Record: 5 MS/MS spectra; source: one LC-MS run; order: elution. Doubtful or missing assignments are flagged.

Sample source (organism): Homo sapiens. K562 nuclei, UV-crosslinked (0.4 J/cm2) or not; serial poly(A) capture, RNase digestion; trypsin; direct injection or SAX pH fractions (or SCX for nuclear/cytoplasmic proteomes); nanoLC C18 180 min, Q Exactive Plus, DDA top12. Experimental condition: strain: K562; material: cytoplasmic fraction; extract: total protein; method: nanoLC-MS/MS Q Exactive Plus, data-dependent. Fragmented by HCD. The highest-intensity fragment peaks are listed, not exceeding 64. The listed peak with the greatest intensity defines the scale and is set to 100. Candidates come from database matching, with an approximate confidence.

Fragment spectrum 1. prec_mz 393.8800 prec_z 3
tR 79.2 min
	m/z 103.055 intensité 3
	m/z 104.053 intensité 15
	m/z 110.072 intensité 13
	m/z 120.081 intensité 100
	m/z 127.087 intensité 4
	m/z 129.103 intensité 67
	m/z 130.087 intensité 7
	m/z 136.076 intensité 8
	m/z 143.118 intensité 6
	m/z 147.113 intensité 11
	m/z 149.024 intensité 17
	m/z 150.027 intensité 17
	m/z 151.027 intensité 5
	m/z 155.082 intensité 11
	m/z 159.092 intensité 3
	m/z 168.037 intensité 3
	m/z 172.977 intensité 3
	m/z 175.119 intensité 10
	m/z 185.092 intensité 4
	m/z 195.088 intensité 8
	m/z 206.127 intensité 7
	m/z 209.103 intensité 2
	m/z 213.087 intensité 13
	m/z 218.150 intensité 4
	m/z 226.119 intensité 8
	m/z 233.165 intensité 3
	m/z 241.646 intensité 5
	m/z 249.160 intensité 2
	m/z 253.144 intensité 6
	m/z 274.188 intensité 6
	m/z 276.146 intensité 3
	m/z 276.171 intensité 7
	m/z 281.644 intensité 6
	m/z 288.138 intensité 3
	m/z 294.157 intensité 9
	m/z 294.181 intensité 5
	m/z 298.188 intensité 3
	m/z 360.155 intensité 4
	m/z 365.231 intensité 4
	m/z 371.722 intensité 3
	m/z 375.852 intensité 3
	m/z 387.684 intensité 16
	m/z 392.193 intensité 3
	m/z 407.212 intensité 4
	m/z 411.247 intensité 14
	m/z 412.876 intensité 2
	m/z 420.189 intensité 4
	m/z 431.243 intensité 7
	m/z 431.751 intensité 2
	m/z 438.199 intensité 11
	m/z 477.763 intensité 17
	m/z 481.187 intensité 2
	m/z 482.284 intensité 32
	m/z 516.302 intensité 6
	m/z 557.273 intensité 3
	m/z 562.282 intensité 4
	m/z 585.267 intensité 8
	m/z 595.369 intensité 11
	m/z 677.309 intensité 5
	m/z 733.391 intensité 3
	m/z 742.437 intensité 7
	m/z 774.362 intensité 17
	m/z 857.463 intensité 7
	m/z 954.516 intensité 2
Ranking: {"PGAPDFLAHVR": "very high"}
Elemental formula: C54H82N16O14; Calculated monoisotopic mass: 1178.6196 Da; Bonds covered: 9 of 10; Protein: Catechol O-methyltransferase (COMT, P21964); Location: 224-234; Organism: Homo sapiens; Observed mass: 1178.618 Da
Fragment ions: 175.119 (y1), 274.188 (y2), 411.247 (y3), 206.127 (y3^2+), 482.284 (y4), 241.646 (y4^2+), 595.369 (y5), 298.188 (y5^2+), 742.437 (y6), 371.722 (y6^2+), 857.463 (y7), 954.516 (y8), 477.763 (y8^2+), 155.082 (b2), 226.119 (b3), 438.199 (b5), 585.267 (b6), 420.189 (b5-H2O), 127.087 (a2), 557.273 (a6), 185.092 (internal PD-CO), 209.103 (internal AH), 213.087 (internal PD), 360.155 (internal PDF), 110.072 (imm H), 120.081 (imm F)

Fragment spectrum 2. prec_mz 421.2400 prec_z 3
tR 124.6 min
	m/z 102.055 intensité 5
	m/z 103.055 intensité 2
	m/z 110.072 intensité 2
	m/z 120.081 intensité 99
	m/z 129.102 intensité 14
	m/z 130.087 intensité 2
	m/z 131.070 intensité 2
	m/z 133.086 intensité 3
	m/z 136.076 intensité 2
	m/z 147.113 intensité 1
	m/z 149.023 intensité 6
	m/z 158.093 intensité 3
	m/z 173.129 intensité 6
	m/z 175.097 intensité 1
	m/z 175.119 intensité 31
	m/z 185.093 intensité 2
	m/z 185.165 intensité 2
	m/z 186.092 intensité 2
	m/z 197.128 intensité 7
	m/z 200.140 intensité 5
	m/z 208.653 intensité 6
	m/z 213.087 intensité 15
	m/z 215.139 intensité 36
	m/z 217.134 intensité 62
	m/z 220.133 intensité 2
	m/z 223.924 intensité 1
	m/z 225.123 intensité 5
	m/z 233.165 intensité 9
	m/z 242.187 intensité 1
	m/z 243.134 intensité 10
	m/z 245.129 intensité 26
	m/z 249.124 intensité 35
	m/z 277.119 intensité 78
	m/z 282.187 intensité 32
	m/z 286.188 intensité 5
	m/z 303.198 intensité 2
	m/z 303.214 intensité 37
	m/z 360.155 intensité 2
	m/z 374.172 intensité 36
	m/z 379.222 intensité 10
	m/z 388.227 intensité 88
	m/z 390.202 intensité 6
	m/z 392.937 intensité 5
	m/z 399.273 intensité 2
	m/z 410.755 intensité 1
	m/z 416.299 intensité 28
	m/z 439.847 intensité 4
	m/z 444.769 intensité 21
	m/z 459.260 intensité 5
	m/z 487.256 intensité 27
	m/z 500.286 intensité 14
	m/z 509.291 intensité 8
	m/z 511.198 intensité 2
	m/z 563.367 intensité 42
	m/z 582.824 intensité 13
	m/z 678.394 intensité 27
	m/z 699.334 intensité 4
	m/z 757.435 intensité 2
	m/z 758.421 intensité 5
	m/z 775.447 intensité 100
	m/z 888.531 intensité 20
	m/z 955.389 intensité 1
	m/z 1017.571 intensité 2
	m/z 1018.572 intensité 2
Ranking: {"PFELPDFIKR": "high"}
Elemental formula: C61H92N14O15; Calculated monoisotopic mass: 1260.6867 Da; Bonds covered: 9 of 9; Protein: Splicing factor 3B subunit 2 (SF3B2, Q13435); Location: 521-530; Organism: Homo sapiens; Observed mass: 1260.698 Da
Fragment ions: 175.119 (y1), 303.214 (y2), 416.299 (y3), 208.653 (y3^2+), 563.367 (y4), 282.187 (y4^2+), 678.394 (y5), 775.447 (y6), 388.227 (y6^2+), 888.531 (y7), 444.769 (y7^2+), 1017.571 (y8), 509.291 (y8^2+), 582.824 (y9^2+), 245.129 (b2), 374.172 (b3), 487.256 (b4), 699.334 (b6), 158.093 (y1-NH3), 286.188 (y2-NH3), 399.273 (y3-NH3), 200.140 (y3-NH3^2+), 757.435 (y6-H2O), 758.421 (y6-NH3), 379.222 (y6-H2O^2+), 500.286 (y8-H2O^2+), 217.134 (a2), 459.260 (a4), 185.093 (internal PD-CO), 213.087 (internal PD), 215.139 (internal EL-CO), 225.123 (internal EL-H2O), 242.187 (internal IK), 243.134 (internal EL), 249.124 (internal FE-CO), 277.119 (internal FE), 360.155 (internal PDF), 390.202 (internal FEL), 102.055 (imm E), 120.081 (imm F)

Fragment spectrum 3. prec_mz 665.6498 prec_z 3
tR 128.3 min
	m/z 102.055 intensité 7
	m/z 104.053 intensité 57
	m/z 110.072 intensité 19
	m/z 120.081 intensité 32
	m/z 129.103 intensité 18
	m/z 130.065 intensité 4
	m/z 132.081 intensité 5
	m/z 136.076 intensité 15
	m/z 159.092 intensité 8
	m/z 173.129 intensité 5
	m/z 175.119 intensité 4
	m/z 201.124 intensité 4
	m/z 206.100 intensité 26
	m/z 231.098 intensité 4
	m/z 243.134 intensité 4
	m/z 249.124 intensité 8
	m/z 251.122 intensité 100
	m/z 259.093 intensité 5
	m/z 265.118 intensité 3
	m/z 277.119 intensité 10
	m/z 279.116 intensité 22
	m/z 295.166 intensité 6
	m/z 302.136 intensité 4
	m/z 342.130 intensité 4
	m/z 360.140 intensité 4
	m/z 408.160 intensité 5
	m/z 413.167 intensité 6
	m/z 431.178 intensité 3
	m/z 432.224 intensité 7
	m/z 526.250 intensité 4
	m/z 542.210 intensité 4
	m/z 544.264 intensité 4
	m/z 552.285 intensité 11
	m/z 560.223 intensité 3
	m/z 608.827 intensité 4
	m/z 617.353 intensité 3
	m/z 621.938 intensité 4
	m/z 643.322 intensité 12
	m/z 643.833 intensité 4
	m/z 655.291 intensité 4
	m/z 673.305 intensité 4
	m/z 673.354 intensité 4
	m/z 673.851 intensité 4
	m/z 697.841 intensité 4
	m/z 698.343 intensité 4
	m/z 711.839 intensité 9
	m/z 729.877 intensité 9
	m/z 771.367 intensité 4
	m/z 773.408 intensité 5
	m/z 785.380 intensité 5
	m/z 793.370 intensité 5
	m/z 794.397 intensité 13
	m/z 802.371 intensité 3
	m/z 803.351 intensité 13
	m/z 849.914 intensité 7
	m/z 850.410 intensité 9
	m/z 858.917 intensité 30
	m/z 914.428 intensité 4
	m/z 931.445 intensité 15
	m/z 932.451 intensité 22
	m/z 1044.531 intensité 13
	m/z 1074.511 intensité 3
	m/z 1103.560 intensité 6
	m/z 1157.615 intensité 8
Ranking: {"MFEETAELLKC[Carbamidomethyl]PNHYL": "very high"}
Elemental formula: C89H135N21O27S2; Calculated monoisotopic mass: 1993.9278 Da; Bonds covered: 12 of 15; Protein: Centrosomal protein of 44 kDa (CEP44, Q9C0F1); Location: 375-390; Organism: Homo sapiens; Observed mass: 1993.928 Da
Fragment ions: 295.166 (y2), 432.224 (y3), 643.322 (y5), 803.351 (y6), 931.445 (y7), 1044.531 (y8), 1157.615 (y9), 643.833 (y10^2+), 729.877 (y12^2+), 794.397 (y13^2+), 858.917 (y14^2+), 932.451 (y15^2+), 279.116 (b2), 408.160 (b3), 914.428 (y7-NH3), 849.914 (y14-H2O^2+), 850.410 (y14-NH3^2+), 251.122 (a2), 231.098 (internal ET), 243.134 (internal EL), 249.124 (internal FE-CO), 259.093 (internal EE), 277.119 (internal FE), 302.136 (internal ETA), 342.130 (internal EET-H2O), 360.140 (internal EET), 431.178 (internal EETA), 102.055 (imm E), 104.053 (imm M), 110.072 (imm H), 120.081 (imm F), 136.076 (imm Y)

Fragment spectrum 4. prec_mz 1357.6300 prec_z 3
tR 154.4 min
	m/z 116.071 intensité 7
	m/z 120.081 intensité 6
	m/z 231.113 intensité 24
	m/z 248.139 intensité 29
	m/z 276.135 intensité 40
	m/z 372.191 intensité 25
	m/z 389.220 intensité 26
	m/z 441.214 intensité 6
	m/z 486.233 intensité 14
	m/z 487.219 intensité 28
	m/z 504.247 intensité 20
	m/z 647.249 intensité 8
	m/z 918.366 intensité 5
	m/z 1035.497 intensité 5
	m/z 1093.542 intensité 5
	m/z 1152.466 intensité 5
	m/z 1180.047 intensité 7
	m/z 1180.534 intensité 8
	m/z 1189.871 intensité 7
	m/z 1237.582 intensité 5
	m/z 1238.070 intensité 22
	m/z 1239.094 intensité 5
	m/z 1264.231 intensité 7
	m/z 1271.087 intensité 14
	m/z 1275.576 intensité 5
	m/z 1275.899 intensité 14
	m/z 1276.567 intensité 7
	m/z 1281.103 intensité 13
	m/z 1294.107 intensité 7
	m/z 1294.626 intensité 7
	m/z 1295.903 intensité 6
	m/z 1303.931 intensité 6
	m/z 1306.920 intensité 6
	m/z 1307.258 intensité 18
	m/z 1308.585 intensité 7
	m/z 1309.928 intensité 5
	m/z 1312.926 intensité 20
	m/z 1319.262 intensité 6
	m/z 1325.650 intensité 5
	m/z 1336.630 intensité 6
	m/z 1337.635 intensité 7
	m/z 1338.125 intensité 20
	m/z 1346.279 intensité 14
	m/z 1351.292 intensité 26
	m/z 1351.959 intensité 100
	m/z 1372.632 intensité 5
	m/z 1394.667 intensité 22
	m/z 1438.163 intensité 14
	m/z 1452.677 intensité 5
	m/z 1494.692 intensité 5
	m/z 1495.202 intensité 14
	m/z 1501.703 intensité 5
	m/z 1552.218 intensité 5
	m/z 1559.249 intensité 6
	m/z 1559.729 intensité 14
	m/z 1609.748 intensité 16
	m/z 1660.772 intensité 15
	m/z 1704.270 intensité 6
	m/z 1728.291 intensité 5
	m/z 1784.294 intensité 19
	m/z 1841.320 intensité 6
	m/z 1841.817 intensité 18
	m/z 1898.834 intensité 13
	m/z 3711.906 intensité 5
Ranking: {"QFLDC[Carbamidomethyl]STTQ[Deamidated]SDLSLC[Carbamidomethyl]EGFSEALKQC[Carbamidomethyl]KYYHGLSSLP": "low", "QFLDC[Carbamidomethyl]STTQSDLSLC[Carbamidomethyl]EGFSEALKQC[Carbamidomethyl]KYYHGLSSLP with an M+1 precursor": "very low"}
The 1 Da shift has two readings: isotope or deamidation.
Protein: Coiled-coil-helix-coiled-coil-helix domain-containing protein 10, mitochondrial (CHCHD10, Q8WYQ3); Location: 108-142; Organism: Homo sapiens; Observed mass: 4069.868 Da
Fragment ions (first sequence): 116.071 (y1), 1452.677 (y12), 1237.582 (y21^2+), 1294.107 (y22^2+), 1337.635 (y23^2+), 1495.202 (y26^2+), 1559.729 (y27^2+), 1660.772 (y29^2+), 1704.270 (y30^2+), 1784.294 (y31^2+), 1841.817 (y32^2+), 276.135 (b2), 389.220 (b3), 504.247 (b4), 372.191 (b3-NH3), 486.233 (b4-H2O), 487.219 (b4-NH3), 647.249 (b5-NH3), 1152.466 (b10-NH3), 248.139 (a2), 1351.959 (precursor-NH3^3+), 120.081 (imm F), 1338.125 (y23^2+ 13C)

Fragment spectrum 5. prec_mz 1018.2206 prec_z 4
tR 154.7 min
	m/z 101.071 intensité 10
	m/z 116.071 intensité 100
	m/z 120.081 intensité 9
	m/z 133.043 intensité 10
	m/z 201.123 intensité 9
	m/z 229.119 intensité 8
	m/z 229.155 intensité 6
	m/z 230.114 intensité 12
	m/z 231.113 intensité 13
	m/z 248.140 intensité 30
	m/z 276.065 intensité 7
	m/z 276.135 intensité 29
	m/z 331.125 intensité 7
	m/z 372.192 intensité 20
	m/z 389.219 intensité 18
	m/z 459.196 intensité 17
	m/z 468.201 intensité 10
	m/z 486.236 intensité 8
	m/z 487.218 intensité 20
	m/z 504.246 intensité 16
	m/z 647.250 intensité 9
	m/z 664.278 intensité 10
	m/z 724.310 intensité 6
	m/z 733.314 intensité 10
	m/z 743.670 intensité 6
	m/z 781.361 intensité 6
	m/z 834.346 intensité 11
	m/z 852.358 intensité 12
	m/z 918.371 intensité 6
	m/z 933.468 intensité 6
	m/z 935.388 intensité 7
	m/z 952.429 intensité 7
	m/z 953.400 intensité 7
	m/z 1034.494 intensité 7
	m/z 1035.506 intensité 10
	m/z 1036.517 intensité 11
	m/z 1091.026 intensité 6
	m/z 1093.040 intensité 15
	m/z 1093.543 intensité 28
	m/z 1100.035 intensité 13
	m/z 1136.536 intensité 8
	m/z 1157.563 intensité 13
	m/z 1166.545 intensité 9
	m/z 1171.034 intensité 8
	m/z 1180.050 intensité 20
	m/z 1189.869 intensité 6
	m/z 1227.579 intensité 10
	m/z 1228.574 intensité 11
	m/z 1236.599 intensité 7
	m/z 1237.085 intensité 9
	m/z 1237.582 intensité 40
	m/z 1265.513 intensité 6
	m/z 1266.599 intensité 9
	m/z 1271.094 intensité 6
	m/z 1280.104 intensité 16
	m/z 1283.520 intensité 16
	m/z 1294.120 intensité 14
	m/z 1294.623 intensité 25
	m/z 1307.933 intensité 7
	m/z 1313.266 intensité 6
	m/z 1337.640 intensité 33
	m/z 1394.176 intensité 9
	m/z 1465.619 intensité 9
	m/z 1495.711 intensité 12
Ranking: {"QFLDC[Carbamidomethyl]STTQSDLSLC[Carbamidomethyl]EGFSEALKQC[Carbamidomethyl]KYYHGLSSLP": "high"}
Elemental formula: C176H269N45O60S3; Calculated monoisotopic mass: 4068.8544 Da; Bonds covered: 15 of 34; Protein: Coiled-coil-helix-coiled-coil-helix domain-containing protein 10, mitochondrial (CHCHD10, Q8WYQ3); Location: 108-142; Organism: Homo sapiens; Observed mass: 4068.853 Da
Fragment ions: 116.071 (y1), 229.155 (y2), 1036.517 (y9), 1093.040 (y19^2+), 1157.563 (y20^2+), 1237.582 (y21^2+), 1294.120 (y22^2+), 1337.640 (y23^2+), 1394.176 (y24^2+), 276.135 (b2), 389.219 (b3), 504.246 (b4), 664.278 (b5), 852.358 (b7), 953.400 (b8), 1283.520 (b11), 1228.574 (y21-H2O^2+), 372.192 (b3-NH3), 486.236 (b4-H2O), 487.218 (b4-NH3), 647.250 (b5-NH3), 834.346 (b7-H2O), 935.388 (b8-H2O), 1265.513 (b11-H2O), 1465.619 (b13-H2O), 101.071 (a1), 248.140 (a2), 201.123 (internal LS), 229.119 (internal LD), 230.114 (internal TQ), 276.065 (internal DC[Carbamidomethyl]), 331.125 (internal QSD), 120.081 (imm F), 133.043 (imm C(cam)), 1093.543 (y19^2+ 13C), 1294.623 (y22^2+ 13C)